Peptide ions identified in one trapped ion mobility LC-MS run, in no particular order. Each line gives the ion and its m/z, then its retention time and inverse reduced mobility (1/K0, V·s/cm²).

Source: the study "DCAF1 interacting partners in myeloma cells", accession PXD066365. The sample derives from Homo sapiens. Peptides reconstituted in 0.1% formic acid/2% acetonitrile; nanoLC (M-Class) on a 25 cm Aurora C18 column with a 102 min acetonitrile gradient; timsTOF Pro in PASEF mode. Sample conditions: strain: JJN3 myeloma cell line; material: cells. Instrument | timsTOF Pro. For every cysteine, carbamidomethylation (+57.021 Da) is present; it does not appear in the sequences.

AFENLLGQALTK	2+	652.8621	90.3	0.943
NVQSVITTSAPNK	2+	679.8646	48.5	0.947